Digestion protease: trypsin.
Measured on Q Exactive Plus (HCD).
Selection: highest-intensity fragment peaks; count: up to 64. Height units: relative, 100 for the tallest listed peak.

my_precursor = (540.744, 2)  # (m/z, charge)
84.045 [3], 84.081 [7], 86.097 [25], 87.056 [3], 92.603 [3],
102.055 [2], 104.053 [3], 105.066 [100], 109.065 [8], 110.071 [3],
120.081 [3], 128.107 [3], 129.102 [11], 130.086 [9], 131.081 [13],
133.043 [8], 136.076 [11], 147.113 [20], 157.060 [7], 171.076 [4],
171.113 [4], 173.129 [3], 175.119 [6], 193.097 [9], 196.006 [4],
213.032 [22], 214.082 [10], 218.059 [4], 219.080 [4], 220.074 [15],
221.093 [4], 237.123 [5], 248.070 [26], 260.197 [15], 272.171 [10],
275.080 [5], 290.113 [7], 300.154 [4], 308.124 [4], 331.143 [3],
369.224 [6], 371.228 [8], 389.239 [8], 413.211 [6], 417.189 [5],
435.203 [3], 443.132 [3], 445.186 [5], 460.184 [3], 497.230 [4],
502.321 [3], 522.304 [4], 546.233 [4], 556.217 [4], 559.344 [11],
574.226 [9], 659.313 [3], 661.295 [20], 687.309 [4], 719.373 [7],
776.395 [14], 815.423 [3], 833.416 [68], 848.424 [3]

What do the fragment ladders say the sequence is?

Precursor neutral mass is 1079.473 Da (m/z 540.744, charge state 2+).

The y series goes from the C-terminus, and its starting value is water plus a proton (19.018):
y1 147.113: +128.095 = K
y2 260.197: +113.084 = L/I
y3 389.239: +129.042 = E
y4 502.321: +113.082 = L/I
y5 559.344: +57.023 = G
y6 719.373: +160.029 = C(+57.02)
y7 776.395: +57.022 = G
y8 833.416: +57.021 = G
Final y -> MH+: 247.06 = tentatively C(+57.02) + S, order unknown

Putting the steps together: [247.06 Da]GGC(+57.02)GLELK. This is not a full sequence. L stands for leucine or isoleucine, which have the same mass.

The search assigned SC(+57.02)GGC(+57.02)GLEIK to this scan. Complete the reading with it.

247.06 = SC(+57.02) (calculated 247.063)
The peptide's calculated mass is 1079.474 Da.

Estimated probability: 99%
Fragment ions: [(84.045, "Imm-E-H2O"), (84.081, "Imm-K-NH3"), (86.097, "Imm-L/I"), (102.055, "Imm-E"), (129.102, "y1-H2O"), (130.086, "y1-NH3"), (133.043, "Imm-C(cam)"), (147.113, "y1"), (220.074, "a2"), (248.070, "b2"), (260.197, "y2"), (275.080, "C(+57.02)GG internal"), (300.154, "GLE internal"), (331.143, "C(+57.02)GL internal"), (371.228, "y3-H2O"), (389.239, "y3"), (460.184, "C(+57.02)GLE internal"), (497.230, "y9++"), (502.321, "y4"), (559.344, "y5"), (719.373, "y6"), (776.395, "y7"), (833.416, "y8")]